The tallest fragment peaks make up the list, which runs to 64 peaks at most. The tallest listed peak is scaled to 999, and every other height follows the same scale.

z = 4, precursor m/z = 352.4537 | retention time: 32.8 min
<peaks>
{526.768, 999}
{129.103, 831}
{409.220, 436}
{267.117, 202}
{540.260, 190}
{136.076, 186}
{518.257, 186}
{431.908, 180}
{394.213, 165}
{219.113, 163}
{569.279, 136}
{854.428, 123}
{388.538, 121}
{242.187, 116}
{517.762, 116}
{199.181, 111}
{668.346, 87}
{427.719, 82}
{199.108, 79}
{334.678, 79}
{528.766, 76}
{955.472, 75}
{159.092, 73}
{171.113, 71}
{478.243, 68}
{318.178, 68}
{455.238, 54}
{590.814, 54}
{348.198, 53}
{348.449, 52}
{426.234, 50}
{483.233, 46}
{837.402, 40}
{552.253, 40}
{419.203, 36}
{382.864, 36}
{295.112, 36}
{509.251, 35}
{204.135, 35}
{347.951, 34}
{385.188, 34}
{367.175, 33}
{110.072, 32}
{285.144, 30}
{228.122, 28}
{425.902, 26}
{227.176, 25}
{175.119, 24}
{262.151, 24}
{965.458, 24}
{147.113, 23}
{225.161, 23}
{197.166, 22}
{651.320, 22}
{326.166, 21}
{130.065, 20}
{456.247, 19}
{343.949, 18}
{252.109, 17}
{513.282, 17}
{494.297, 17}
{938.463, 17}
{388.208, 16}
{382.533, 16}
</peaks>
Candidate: LLKPTWVNHNGK
How sure: 99%
Modified residues: none | Formula: C65H103N19O16 | Calculated monoisotopic mass: 1405.7830 Da | Error: +1.9 ppm | Explained intensity: 70% | Cleavages seen: 11 of 11 | Organism: Homo sapiens | Neutral mass: 1405.786 Da
Assignments: H immonium = 110.07 | y1-H2O = 129.10 | y1 = 147.11 | W immonium = 159.09 | int PT-CO = 171.11 | int PT = 199.11 | a2 = 199.18 | y2 = 204.14 | b2 = 227.18 | y4++ = 228.12 | int LK = 242.19 | int NH = 252.11 | y5++ = 285.14 | y3 = 318.18 | y6-NH3++ = 326.17 | y6++ = 334.68 | p-H2O++++ = 347.95 | p-NH3++++ = 348.20 | p-NH3++++ isotope = 348.45 | int PTW-H2O = 367.18 | int PTW = 385.19 | y10+++ = 394.21 | y7-NH3++ = 419.20 | y7++ = 427.72 | y11+++ = 431.91 | y4 = 455.24 | y8++ = 478.24 | int KPTW = 513.28 | y9-H2O++ = 517.76 | y9-NH3++ = 518.26 | y9++ = 526.77 | y5-NH3 = 552.25 | y5 = 569.28 | y10++ = 590.81 | y6-NH3 = 651.32 | y6 = 668.35 | y7-NH3 = 837.40 | y7 = 854.43 | y8 = 955.47

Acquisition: Species: Homo sapiens. Digestion was done with trypsin. Dissociation method: HCD.